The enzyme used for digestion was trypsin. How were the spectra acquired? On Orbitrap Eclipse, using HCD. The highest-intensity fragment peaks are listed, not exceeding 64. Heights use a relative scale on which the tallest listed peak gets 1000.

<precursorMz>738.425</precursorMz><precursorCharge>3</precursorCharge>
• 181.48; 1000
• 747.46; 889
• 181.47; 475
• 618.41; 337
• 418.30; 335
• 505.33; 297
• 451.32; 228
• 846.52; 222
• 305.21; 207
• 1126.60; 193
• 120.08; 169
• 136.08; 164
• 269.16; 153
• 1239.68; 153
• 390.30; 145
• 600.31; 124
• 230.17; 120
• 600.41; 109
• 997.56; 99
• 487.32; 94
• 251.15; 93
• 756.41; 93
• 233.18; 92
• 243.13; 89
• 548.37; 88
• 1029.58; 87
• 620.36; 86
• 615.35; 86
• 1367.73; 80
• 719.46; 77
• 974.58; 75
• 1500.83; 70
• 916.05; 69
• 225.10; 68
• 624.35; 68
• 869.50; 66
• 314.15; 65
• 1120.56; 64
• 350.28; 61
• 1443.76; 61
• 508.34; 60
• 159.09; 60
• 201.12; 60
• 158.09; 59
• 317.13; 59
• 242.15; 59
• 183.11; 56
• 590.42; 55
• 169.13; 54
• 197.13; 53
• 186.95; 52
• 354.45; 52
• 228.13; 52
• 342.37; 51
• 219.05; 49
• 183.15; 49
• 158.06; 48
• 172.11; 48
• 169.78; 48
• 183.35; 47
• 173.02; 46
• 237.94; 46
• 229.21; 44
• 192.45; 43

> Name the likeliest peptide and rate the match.
(tmtpro)-ISLEVQLEQLRPFSHL
Estimated confidence: secure
Other candidates: none

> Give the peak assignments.
m/z 269.16: y2
m/z 600.31: y5
m/z 756.41: y6
m/z 869.50: y7
m/z 997.56: y8
m/z 1126.60: y9
m/z 1239.68: y10
m/z 1367.73: y11
m/z 418.30: b1
m/z 505.33: b2
m/z 618.41: b3
m/z 747.46: b4
m/z 846.52: b5
m/z 974.58: b6
m/z 251.15: y2-H2O
m/z 487.32: b2-H2O
m/z 600.41: b3-H2O
m/z 390.30: a1
m/z 590.42: a3
m/z 719.46: a4
m/z 183.11: int SL-H2O
m/z 201.12: int SL
m/z 225.10: int SH
m/z 228.13: int VQ
m/z 242.15: int QL
m/z 243.13: int LE
m/z 120.08: F immonium
m/z 305.21: cleaved tag

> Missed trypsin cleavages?
No missed cleavages.

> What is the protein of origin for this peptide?
RalBP1-associated Eps domain-containing protein 1 (REPS1, Q96D71, Homo sapiens), residues 781 to 796; it is shared, with other genes numbering 1.